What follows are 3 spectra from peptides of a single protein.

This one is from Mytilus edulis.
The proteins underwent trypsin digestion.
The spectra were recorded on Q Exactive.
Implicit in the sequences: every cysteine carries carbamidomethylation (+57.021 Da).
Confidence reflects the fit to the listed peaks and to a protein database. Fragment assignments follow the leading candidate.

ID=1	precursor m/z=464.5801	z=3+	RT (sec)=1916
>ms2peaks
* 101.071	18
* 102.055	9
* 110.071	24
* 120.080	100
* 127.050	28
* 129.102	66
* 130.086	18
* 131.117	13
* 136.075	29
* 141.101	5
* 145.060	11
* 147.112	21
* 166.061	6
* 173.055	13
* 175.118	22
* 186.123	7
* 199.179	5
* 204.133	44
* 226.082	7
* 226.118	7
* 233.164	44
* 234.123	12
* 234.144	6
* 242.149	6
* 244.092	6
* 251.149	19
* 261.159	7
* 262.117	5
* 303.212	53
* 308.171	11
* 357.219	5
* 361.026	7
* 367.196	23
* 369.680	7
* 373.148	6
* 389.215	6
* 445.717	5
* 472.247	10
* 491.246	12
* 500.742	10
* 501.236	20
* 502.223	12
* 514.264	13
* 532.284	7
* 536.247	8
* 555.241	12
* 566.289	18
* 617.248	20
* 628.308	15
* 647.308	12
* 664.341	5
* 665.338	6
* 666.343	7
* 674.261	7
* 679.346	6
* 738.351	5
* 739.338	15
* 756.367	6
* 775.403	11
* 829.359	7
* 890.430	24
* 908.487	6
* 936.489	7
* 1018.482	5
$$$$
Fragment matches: 175.12 is y1+, 303.21 is y2+, 532.28 is y4+, 647.31 is y5+, 775.40 is y6+, 890.43 is y7+, 445.72 is y7++, 1018.48 is y8+, 566.29 is y9++, 261.16 is b2+, 500.74 is y8-H2O++, 501.24 is y8-NH3++, 233.16 is a2+, 101.07 is imm. Q, 120.08 is imm. F
First choice: FILQDKDNDKR
Reliability: 99%
Next best: none
Probably co-isolated: GDQNFYGK [z=2] - 147.11 is y1+, 173.06 is b2+, 204.13 is y2+, 367.20 is y3+, 514.26 is y4+, 628.31 is y5+, 756.37 is y6+

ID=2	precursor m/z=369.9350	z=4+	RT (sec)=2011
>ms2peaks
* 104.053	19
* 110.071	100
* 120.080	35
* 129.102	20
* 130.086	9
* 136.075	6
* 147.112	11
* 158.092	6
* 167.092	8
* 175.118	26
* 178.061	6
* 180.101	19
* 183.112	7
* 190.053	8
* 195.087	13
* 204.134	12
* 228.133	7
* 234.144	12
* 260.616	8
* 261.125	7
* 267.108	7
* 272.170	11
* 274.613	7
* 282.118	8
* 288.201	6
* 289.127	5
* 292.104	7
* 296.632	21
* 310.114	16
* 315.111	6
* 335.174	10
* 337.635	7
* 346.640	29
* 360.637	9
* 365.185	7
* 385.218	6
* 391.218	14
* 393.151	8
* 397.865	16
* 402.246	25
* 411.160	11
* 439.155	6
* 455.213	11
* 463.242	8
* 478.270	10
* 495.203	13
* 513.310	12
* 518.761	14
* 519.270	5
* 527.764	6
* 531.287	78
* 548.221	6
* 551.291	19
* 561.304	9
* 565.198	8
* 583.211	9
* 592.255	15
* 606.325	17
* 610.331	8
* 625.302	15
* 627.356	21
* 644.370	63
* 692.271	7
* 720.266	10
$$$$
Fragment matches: 175.12 is y1+, 288.20 is y2+, 402.25 is y3+, 531.29 is y4+, 644.37 is y5+, 391.22 is y6++, 463.24 is y8++, 527.76 is y9++, 397.87 is y10+++, 455.21 is y12+++, 158.09 is y1-NH3+, 385.22 is y3-NH3+, 518.76 is y9-H2O++, 167.09 is internal-GH-CO, 195.09 is internal-GH, 228.13 is internal-NI, 267.11 is internal-HE, 282.12 is internal-SGH, 310.11 is internal-DGH, 411.16 is internal-GHES, 439.16 is internal-DGHE, 110.07 is imm. H
First choice: LDGHESGHIENIR
Reliability: 99%
Next best: none

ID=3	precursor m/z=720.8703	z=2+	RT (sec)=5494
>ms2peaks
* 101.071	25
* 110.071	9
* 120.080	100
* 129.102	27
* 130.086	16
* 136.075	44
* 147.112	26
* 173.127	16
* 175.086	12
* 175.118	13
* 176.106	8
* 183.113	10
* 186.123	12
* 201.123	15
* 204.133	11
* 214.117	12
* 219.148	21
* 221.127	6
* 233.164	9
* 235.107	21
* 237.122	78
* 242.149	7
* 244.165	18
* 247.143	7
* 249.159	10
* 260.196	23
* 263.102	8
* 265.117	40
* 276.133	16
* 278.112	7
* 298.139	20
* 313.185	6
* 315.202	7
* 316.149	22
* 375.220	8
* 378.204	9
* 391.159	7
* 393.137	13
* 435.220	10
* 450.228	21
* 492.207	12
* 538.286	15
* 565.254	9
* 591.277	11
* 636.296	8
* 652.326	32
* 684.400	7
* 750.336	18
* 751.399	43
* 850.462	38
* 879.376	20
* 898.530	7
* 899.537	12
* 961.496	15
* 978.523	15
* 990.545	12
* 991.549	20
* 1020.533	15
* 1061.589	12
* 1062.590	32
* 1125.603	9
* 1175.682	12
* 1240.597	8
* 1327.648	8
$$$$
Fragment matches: 147.11 is y1+, 260.20 is y2+, 375.22 is y3+, 538.29 is y4+, 652.33 is y5+, 751.40 is y6+, 850.46 is y7+, 978.52 is y8+, 1327.65 is y11+, 201.12 is b2+, 316.15 is b3+, 591.28 is b5+, 129.10 is y1-H2O+, 130.09 is y1-NH3+, 961.50 is y8-NH3+, 183.11 is b2-H2O+, 298.14 is b3-H2O+, 173.13 is a2+, 186.12 is internal-VN-CO, 214.12 is internal-VN, 235.11 is internal-DF-CO, 263.10 is internal-DF, 276.13 is internal-FQ, 278.11 is internal-NY, 313.19 is internal-VVN, 391.16 is internal-DFQ, 393.14 is internal-NYD, 492.21 is internal-VNYD, 101.07 is imm. Q, 120.08 is imm. F, 136.08 is imm. Y
First choice: LSDFQVVNYDIK
Reliability: 99%
Next best: none
Probably co-isolated: IFDPTM(ox)SVCNVENADSSTR [z=3] - 175.12 is y1+, 450.23 is y4+, 565.25 is y5+, 636.30 is y6+, 750.34 is y7+, 879.38 is y8+

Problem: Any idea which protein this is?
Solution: PH-4 (MEDL_52365, A0A8S3U984).

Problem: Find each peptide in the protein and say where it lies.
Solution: LDGHESGHIENIR (50-62), FILQDKDNDKR (118-128), LSDFQVVNYDIK (235-246).

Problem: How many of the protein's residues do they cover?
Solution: Residue count: 36 covered of 393 total (9%).